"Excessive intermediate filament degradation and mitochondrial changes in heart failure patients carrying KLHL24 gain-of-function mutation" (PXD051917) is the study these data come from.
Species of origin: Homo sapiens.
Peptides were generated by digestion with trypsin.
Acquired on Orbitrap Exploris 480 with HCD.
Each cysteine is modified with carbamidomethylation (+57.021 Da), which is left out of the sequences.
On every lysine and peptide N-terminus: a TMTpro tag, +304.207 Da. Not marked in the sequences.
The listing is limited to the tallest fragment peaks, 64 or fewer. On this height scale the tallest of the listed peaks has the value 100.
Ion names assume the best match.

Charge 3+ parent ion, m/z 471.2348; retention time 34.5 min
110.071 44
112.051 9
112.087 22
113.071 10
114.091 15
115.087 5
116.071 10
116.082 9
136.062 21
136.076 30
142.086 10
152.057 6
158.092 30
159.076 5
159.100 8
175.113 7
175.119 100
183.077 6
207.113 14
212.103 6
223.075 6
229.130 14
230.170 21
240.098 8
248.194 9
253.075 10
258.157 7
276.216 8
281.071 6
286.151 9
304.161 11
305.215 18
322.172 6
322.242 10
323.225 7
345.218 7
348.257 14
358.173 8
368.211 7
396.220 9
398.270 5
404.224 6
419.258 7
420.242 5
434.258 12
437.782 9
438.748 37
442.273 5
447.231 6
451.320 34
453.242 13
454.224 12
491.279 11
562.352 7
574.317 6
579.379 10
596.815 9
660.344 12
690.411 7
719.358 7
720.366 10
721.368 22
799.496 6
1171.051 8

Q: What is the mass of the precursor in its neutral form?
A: The calculation (m/z − 1.00728) × 3 returns 1410.683 Da.

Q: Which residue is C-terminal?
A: Arginine, written R.

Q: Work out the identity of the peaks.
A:
- 175.119: y1+ +R
- 404.224: y3+ +TQ
- 660.344: y6+ +GAQ
- 434.258: b1+ +E
- 491.279: b2+ +G
- 158.092: y1-NH3+
- 286.151: y2-NH3+
- 574.317: b3-H2O+
- 358.173: int(QTQ)
- 112.087: immonium R-NH3
- 305.215: cleaved tag

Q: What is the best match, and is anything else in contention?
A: EGTCGAQTQR (very strong)

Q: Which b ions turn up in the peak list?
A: b1 and b2.

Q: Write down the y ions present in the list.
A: y1, y3 and y6.

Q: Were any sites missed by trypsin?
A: No missed cleavages.

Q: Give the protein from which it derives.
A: Midkine (MDK, P21741), residues 58 to 67.